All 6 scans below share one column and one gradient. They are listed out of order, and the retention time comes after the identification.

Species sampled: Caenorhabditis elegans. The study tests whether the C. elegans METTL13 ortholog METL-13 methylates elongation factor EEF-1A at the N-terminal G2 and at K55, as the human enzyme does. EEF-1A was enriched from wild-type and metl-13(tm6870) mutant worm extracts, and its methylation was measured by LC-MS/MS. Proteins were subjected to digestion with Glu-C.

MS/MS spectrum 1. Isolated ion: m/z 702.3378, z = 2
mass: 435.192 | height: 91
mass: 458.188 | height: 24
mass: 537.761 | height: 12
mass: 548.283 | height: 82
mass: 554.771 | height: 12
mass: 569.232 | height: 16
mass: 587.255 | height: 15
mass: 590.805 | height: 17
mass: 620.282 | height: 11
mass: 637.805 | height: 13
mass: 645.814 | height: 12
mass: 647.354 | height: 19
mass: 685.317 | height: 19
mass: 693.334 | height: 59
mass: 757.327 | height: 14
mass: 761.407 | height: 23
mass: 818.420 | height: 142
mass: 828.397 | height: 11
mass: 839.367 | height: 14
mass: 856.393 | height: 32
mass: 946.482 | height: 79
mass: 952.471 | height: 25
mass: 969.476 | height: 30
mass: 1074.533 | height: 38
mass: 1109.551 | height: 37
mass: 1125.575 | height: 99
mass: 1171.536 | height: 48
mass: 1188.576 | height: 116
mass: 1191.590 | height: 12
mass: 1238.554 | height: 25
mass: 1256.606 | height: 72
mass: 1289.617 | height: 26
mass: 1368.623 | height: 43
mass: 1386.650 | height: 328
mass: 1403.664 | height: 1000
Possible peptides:
* NTNQQGNVIRME | secure
Ion assignments: 537.761 -> y9++, 548.283 -> y4, 554.771 -> b10-NH3++, 569.232 -> b5-NH3, 647.354 -> y5, 693.334 -> precursor-H2O++, 757.327 -> b7, 761.407 -> y6, 818.420 -> y7, 828.397 -> a8, 839.367 -> b8-NH3, 856.393 -> b8, 946.482 -> y8, 969.476 -> b9, 1074.533 -> y9, 1125.575 -> b10, 1171.536 -> y10-NH3, 1188.576 -> y10, 1256.606 -> b11, 1289.617 -> y11, 1403.664 -> precursor
RT: 12.8 min

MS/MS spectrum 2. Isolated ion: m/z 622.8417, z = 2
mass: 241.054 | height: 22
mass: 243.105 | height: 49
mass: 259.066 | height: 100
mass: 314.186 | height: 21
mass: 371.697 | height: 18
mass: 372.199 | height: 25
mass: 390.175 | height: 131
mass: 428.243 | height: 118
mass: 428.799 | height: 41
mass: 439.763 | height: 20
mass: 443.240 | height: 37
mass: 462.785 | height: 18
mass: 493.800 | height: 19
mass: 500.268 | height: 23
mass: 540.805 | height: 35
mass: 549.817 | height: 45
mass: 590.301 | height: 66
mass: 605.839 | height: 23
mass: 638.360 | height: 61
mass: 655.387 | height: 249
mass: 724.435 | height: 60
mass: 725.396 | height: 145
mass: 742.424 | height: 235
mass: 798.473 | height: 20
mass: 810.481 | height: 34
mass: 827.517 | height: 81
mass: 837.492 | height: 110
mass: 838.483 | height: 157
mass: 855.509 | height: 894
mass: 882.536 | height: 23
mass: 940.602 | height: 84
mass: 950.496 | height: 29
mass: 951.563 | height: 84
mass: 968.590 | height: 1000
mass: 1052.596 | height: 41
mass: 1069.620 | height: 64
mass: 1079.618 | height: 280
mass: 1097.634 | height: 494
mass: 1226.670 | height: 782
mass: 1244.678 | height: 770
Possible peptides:
* QSARLVSILEE | secure
Ion assignments: 443.240 -> b4, 540.805 -> b10-NH3++, 549.817 -> y10-H2O++, 590.301 -> y5, 638.360 -> b6-NH3, 655.387 -> b6, 725.396 -> b7-NH3, 742.424 -> b7, 827.517 -> a8, 837.492 -> b8-H2O, 838.483 -> b8-NH3, 855.509 -> b8, 940.602 -> a9, 951.563 -> b9-NH3, 968.590 -> b9, 1079.618 -> b10-H2O, 1097.634 -> b10
RT: 17.5 min

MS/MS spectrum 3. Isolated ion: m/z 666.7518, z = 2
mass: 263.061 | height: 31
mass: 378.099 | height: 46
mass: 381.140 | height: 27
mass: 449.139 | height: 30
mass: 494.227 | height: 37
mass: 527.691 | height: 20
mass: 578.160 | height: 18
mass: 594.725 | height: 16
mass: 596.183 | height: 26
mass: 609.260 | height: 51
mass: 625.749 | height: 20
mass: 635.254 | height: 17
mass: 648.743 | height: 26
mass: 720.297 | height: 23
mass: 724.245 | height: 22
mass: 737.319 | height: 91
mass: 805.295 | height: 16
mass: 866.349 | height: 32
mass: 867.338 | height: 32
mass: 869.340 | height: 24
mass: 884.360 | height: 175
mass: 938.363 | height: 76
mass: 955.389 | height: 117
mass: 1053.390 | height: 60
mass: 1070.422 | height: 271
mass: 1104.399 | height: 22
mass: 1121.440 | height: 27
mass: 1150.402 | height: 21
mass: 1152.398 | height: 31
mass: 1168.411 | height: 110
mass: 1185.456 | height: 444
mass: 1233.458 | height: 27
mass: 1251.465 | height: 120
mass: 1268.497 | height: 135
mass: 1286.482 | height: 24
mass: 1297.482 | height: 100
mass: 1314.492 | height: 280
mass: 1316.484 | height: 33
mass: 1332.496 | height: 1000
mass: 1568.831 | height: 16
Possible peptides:
* QDHLDQM(ox)ADDE | secure
Ion assignments: 494.227 -> b4, 596.183 -> y5, 609.260 -> b5, 720.297 -> b6-NH3, 724.245 -> y6, 737.319 -> b6, 866.349 -> b7-H2O, 867.338 -> b7-NH3, 884.360 -> b7, 938.363 -> b8-NH3, 955.389 -> b8, 1053.390 -> b9-NH3, 1070.422 -> b9, 1121.440 -> b10-CH4SO, 1168.411 -> b10-NH3, 1185.456 -> b10, 1332.496 -> precursor
RT: 10.6 min

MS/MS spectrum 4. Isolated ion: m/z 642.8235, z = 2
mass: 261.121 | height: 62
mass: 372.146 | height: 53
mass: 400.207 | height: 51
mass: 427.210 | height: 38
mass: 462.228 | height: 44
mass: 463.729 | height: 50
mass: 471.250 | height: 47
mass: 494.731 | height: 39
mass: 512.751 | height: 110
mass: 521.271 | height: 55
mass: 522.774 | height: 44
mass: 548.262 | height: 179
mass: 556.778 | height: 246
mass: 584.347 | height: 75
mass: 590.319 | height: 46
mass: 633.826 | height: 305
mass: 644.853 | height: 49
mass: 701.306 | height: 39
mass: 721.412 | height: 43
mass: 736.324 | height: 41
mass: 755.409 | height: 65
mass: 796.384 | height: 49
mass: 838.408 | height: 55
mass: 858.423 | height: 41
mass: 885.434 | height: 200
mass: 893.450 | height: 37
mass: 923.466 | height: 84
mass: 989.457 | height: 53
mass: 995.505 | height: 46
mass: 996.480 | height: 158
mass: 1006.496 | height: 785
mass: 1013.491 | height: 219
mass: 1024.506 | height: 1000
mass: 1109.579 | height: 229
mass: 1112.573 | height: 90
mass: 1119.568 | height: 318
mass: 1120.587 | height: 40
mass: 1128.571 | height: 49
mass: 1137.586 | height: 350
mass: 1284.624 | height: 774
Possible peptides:
* TAVQALHDSTIE | secure
Ion assignments: 462.228 -> b9++, 471.250 -> b5, 512.751 -> b10++, 548.262 -> y10-NH3++, 556.778 -> y10++, 584.347 -> b6, 633.826 -> precursor-H2O++, 701.306 -> y6, 721.412 -> b7, 796.384 -> y7-H2O, 885.434 -> y8, 923.466 -> b9, 996.480 -> y9-NH3, 1006.496 -> b10-H2O, 1013.491 -> y9, 1024.506 -> b10, 1112.573 -> y10, 1119.568 -> b11-H2O, 1137.586 -> b11
RT: 13.8 min

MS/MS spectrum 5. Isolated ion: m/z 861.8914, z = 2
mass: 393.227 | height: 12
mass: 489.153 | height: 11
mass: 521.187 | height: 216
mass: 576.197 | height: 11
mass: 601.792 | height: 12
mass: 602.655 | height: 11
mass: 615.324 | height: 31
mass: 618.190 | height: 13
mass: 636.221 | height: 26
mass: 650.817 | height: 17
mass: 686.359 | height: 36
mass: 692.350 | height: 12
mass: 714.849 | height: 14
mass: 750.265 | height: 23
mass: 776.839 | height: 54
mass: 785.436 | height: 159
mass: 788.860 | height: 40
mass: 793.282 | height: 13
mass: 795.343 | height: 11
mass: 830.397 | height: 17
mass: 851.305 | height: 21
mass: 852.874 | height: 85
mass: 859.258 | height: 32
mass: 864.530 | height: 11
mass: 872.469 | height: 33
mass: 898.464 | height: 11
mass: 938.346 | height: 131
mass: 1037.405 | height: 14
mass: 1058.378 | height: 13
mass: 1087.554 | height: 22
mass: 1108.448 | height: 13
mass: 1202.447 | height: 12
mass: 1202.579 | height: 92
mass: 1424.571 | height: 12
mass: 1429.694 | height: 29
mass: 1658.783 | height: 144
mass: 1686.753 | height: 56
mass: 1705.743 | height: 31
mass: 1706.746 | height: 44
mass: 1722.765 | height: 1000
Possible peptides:
* VAQGMKAVSTNDPEM(ox)E | secure
Ion assignments: 393.227 -> b8++, 521.187 -> y4, 601.792 -> b12++, 615.324 -> b6, 636.221 -> y5, 686.359 -> b7, 714.849 -> b14++, 750.265 -> y6, 776.839 -> y14++, 785.436 -> b8, 851.305 -> y7, 852.874 -> precursor-H2O++, 872.469 -> b9, 938.346 -> y8, 1037.405 -> y9, 1087.554 -> b11, 1108.448 -> y10, 1202.579 -> b12, 1722.765 -> precursor
RT: 12.2 min

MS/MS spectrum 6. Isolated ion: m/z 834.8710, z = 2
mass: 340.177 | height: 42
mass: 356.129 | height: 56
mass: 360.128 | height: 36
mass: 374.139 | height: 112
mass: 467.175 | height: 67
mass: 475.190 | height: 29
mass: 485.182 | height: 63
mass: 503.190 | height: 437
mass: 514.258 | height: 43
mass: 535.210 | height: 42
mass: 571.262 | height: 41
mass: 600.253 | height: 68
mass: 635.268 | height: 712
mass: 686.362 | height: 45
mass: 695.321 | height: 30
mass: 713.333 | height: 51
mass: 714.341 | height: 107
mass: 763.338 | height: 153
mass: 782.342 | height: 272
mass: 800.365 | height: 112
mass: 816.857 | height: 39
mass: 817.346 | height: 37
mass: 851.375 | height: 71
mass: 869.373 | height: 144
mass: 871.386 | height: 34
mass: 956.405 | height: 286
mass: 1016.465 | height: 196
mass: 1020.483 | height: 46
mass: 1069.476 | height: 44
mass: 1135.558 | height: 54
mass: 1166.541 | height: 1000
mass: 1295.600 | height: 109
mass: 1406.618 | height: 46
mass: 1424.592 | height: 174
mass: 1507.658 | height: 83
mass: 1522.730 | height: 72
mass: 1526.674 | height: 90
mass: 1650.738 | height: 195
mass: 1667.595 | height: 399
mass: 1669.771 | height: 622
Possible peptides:
* (ac)-TTEEPISSFPM(ox)DKE | secure
Ion assignments: 485.182 -> b4-H2O, 503.190 -> b4, 600.253 -> b5, 635.268 -> y5, 695.321 -> b6-H2O, 713.333 -> b6, 763.338 -> y13++, 782.342 -> y6, 800.365 -> b7, 851.375 -> y7-H2O, 869.373 -> y7, 956.405 -> y8, 1016.465 -> b9-H2O, 1069.476 -> y9, 1166.541 -> y10, 1295.600 -> y11, 1406.618 -> y12-H2O, 1507.658 -> y13-H2O
RT: 17.3 min